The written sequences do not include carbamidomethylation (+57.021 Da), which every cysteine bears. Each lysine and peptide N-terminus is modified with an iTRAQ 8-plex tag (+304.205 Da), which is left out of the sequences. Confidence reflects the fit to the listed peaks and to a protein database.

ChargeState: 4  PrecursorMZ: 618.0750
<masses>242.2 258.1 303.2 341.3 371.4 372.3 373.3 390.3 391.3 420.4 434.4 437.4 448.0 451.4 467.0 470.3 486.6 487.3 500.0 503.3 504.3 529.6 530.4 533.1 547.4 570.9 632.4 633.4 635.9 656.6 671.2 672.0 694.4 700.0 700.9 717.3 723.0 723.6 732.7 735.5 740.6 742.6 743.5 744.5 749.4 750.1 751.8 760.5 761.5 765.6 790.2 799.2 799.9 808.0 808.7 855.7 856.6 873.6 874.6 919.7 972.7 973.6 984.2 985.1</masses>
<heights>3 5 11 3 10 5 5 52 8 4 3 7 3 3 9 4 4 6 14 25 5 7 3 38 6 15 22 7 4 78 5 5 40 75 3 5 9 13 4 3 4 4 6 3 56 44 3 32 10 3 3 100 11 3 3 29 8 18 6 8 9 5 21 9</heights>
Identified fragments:
303.2 → y2
390.3 → y3
391.3 → y3 iso1
434.4 → b1
503.3 → y4
504.3 → y4 iso1
632.4 → y5
633.4 → y5 iso1
700.0 → b10++
743.5 → y6-NH3
744.5 → y6-NH3 iso1
749.4 → b11++
760.5 → y6
761.5 → y6 iso1
799.2 → b12++
855.7 → b13++
873.6 → y7
874.6 → y7 iso1
919.7 → b14++
972.7 → y8
973.6 → y8 iso1
984.2 → b15++
Proposed sequence: EHVEVCPDAGVVIQELSQR - 99%
Monoisotopic mass: 2468.2636 Da; Mass error: +2.9 ppm; Matched intensity: 55%; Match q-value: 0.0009; From protein: Protein arginine methyltransferase NDUFAF7, mitochondrial (Ndufaf7, Q5XI79); Measured neutral mass: 2468.271 Da; Residues the ladder does not order: H2-G10, Q18-R19

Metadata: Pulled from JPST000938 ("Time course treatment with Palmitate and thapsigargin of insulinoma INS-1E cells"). The analysed material came from Rattus rattus. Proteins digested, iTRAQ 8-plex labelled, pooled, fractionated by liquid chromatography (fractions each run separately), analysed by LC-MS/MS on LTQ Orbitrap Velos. Digestion enzyme: trypsin. Measured on LTQ Orbitrap Velos (CID). Fragments were measured at unit resolution, so match them within 0.5 m/z.